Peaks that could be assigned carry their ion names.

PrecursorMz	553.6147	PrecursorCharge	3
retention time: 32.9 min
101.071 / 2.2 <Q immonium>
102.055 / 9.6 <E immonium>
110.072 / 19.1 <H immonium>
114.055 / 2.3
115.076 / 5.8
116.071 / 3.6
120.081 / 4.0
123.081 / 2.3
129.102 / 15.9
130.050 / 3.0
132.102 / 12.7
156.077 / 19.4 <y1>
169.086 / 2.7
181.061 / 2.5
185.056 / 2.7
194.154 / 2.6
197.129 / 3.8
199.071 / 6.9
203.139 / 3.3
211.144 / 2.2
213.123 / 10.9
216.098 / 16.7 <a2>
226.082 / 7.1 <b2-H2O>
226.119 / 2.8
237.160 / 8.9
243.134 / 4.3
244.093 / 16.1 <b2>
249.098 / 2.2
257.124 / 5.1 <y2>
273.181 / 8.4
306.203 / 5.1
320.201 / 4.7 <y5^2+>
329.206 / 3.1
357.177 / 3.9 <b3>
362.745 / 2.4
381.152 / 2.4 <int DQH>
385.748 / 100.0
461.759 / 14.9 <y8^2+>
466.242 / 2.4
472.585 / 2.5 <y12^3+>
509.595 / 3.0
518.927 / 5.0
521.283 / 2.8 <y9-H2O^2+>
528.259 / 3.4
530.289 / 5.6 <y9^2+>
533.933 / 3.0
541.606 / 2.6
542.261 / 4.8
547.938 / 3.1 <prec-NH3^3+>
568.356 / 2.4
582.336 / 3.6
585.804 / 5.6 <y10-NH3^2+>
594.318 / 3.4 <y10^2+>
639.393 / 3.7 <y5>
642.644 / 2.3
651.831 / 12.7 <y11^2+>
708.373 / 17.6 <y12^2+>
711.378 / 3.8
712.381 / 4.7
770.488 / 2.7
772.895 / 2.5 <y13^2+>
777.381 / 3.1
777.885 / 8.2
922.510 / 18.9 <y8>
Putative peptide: NELDQHPADRILTH [99%]
Molecular formula: C70H111N23O24
Matched intensity: 42%
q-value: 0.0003

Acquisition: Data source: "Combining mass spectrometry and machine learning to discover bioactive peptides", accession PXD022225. The sample under study is from Mus musculus. Sample details: material: brain; strain: C57BL/KS; genotype: Lepr db/+; health: lean control; time: age 15 weeks. Digestion: none; peptides measured without protease treatment. Note that fragmentation was by HCD.